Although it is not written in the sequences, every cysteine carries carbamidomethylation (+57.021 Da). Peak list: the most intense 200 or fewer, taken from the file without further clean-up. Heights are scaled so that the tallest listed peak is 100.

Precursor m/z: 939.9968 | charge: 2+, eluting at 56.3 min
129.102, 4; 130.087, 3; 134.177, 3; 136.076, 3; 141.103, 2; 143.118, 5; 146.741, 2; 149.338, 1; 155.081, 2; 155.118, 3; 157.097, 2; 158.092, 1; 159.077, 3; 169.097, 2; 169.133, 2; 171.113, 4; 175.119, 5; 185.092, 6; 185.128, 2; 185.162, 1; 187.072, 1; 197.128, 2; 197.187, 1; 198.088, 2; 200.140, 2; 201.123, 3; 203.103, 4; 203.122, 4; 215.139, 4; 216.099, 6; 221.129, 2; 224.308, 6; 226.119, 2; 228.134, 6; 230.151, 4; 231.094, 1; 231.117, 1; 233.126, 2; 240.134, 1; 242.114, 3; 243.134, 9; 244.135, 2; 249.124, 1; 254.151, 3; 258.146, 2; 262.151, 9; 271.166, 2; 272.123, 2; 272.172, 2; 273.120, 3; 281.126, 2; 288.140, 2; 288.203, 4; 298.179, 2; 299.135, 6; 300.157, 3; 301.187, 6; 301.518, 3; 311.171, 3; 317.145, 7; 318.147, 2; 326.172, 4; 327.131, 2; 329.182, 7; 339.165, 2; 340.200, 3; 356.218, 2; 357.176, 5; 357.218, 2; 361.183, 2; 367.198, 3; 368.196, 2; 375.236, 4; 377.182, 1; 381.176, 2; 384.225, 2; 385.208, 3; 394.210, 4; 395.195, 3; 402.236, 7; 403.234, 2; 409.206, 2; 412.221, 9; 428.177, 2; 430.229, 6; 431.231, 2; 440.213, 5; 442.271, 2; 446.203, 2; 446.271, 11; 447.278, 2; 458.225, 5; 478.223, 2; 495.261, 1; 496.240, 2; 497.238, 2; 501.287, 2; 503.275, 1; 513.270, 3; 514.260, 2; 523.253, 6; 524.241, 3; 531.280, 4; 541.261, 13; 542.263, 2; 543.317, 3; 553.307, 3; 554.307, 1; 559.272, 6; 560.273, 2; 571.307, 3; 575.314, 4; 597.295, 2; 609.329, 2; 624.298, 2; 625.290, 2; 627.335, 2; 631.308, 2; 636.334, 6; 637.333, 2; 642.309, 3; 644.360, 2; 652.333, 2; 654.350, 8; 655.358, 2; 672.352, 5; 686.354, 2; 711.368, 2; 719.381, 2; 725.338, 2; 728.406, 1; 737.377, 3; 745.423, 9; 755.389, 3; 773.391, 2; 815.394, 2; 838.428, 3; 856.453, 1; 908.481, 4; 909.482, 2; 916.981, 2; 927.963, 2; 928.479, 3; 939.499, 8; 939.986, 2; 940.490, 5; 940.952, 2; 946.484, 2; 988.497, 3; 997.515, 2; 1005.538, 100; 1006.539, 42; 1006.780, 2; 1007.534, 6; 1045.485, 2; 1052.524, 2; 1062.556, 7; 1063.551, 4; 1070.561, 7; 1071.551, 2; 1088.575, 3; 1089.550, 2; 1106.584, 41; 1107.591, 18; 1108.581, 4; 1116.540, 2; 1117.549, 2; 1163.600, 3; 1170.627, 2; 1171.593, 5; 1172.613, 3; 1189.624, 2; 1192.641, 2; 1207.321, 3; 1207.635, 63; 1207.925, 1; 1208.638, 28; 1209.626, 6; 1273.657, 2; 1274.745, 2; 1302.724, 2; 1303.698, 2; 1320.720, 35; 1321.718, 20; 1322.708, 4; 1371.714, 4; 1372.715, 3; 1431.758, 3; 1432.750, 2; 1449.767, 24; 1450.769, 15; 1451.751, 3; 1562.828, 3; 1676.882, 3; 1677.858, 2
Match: TTGGLELTTPYGLEAISR
Confidence: 0.99
Mods: none | Chemical formula: C82H135N21O29 | Theoretical neutral mass: 1877.9735 Da | Bonds covered: 14 of 17 | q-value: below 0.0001 | Species: Streptomyces peucetius | Observed mass: 1877.979 Da | Order taken from the database: G12-L13
Marked peaks: 136.076 [imm. Y] | 143.118 [int GL-CO] | 158.092 [y1-NH3] | 159.077 [int TG] | 171.113 [int GL] | 175.119 [y1] | 185.092 [b2-H2O] | 185.128 [int AI] | 197.128 [int LT-H2O] | 198.088 [int TGG-H2O] | 201.123 [int IS] | 203.103 [b2] | 215.139 [int LT] | 216.099 [int TGG] | 228.134 [int GGL] | 242.114 [b3-H2O] | 243.134 [int LE] | 262.151 [y2] | 299.135 [b4-H2O] | 300.157 [int GLE] | 317.145 [b4] | 318.147 [int PYG] | 329.182 [int TGGL] | 356.218 [int LEL] | 357.176 [int GGLE] | 357.218 [y3-H2O] | 375.236 [y3] | 402.236 [a5] | 412.221 [b5-H2O] | 430.229 [b5] | 431.231 [int PYGL] | 446.271 [y4] | 447.278 [y4 M+1] | 503.275 [y9 2+] | 531.280 [a6] | 541.261 [b6-H2O] | 542.263 [b6-H2O M+1] | 559.272 [b6] | 560.273 [int PYGLE] | 575.314 [y5] | 631.308 [int PYGLEA] | 644.360 [a7] | 654.350 [b7-H2O] | 655.358 [b7-H2O M+1] | 672.352 [b7] | 745.423 [y7] | 755.389 [b8-H2O] | 773.391 [b8] | 856.453 [b9-H2O] | 908.481 [y8] | 909.482 [y8 M+1] | 988.497 [y9-NH3] | 1005.538 [y9] | 1006.539 [y9 M+1] | 1007.534 [y9 M+2] | 1088.575 [y10-H2O] | 1089.550 [y10-NH3] | 1106.584 [y10] | 1107.591 [y10 M+1] | 1116.540 [b11-H2O] | 1117.549 [b11-H2O M+1] | 1189.624 [y11-H2O] | 1207.635 [y11] | 1208.638 [y11 M+1] | 1302.724 [y12-H2O] | 1303.698 [y12-NH3] | 1320.720 [y12] | 1321.718 [y12 M+1] | 1431.758 [y13-H2O] | 1432.750 [y13-H2O M+1] | 1449.767 [y13] | 1450.769 [y13 M+1] | 1562.828 [y14] | 1676.882 [y16]

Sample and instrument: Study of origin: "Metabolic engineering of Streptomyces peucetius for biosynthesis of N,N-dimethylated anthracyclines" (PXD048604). Sampled organism(s): Streptomyces peucetius subsp. caesius. Digestion enzyme: trypsin. Instrument: Q Exactive HF (fragmentation by HCD).